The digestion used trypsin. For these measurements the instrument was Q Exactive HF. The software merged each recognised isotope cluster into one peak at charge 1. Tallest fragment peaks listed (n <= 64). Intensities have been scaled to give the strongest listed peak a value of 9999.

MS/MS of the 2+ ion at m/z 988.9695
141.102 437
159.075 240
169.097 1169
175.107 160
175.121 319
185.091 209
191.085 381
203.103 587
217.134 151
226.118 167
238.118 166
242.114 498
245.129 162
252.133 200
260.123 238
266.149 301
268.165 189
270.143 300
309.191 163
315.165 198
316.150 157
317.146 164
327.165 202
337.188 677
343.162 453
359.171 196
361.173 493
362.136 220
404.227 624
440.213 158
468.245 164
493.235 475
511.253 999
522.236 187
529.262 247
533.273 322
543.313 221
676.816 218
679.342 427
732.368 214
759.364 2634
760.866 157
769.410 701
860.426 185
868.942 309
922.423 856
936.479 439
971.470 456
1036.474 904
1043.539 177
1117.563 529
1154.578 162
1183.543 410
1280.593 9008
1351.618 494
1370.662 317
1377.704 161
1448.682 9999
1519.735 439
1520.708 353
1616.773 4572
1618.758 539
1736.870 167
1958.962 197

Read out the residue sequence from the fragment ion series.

The 2+ precursor at m/z 988.9695 corresponds to a neutral mass of 1975.924 Da.

y series, C-terminal residue first, counted from water plus a proton (19.018):
y1 175.121: +156.103 = R
y 404.227: +229.106 = possibly Q + T (order not shown)
y 533.273: +129.046 = E
y 759.364: +226.091 = possibly E + P (order not shown)
y 922.423: +163.059 = Y
y 1036.474: +114.051 = N
y 1183.543: +147.069 = F
y 1280.593: +97.050 = P
y 1351.618: +71.025 = A
y 1448.682: +97.064 = P
y 1519.735: +71.053 = A
y 1616.773: +97.038 = P
Remainder from the last y ion to MH+: 360.16 = a stretch that the mass alone does not identify

We read the b series from the N-terminus, starting from a proton (1.007):
b2 203.103: +202.096 = possibly A + M, or T + T (order not shown)
b3 260.123: +57.020 = G
b4 361.173: +101.050 = T
b6 529.262: +168.089 = possibly A + P (order not shown)

Result: (202.096 Da)GTPAPAPFNY(226.091 Da)E(229.106 Da)R, incomplete where a mass is shown.

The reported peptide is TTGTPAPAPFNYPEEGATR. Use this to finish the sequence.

- TT: calculated 202.095, observed 202.096
- PE: calculated 226.095, observed 226.091
- GAT: calculated 229.106, observed 229.106
Peptide mass: 1975.928 Da (calculated).

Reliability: 0.99
Annotation: 141.102 (PA-CO internal), 159.075 (TG internal), 169.097 (PA internal), 175.107 (a_2+), 175.121 (y_1+), 185.091 (b_2-H2O+), 203.103 (b_2+), 217.134 (PF-CO internal), 242.114 (b_3-H2O+), 245.129 (PF internal), 252.133 (TPA-H2O internal), 260.123 (b_3+), 266.149 (PAP internal), 270.143 (TPA internal), 327.165 (GTPA internal), 337.188 (PAPA internal), 343.162 (b_4-H2O+), 359.171 (PFN internal), 361.173 (b_4+), 404.227 (y_4+), 440.213 (b_5-H2O+), 511.253 (b_6-H2O+), 522.236 (PFNY internal), 529.262 (b_6+), 533.273 (y_5+), 679.342 (b_8-H2O+), 759.364 (y_7+), 922.423 (y_8+), 1036.474 (y_9+), 1183.543 (y_10+), 1280.593 (y_11+), 1351.618 (y_12+), 1448.682 (y_13+), 1519.735 (y_14+), 1616.773 (y_15+)